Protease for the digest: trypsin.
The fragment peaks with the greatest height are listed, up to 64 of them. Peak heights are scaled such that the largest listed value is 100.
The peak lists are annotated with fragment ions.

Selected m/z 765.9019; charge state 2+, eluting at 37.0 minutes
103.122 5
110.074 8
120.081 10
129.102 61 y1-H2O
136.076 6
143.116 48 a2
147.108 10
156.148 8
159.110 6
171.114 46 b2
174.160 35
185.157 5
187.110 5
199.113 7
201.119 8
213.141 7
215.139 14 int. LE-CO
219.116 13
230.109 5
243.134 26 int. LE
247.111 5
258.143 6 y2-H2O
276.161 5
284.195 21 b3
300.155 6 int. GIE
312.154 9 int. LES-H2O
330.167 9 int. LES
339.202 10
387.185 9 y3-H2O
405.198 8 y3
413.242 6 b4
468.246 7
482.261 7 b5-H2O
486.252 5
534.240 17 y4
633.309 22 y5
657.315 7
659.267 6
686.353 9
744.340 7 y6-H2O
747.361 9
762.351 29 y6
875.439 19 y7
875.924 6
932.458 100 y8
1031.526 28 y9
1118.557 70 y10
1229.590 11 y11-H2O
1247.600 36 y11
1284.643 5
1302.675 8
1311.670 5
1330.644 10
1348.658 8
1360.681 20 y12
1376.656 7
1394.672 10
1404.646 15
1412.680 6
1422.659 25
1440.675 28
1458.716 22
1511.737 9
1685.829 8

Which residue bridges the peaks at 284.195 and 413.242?
The separation is 129.047, consistent with glutamate (E) at residue mass 129.043.

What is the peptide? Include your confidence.
1. AVLESVGIEVEEEK [secure]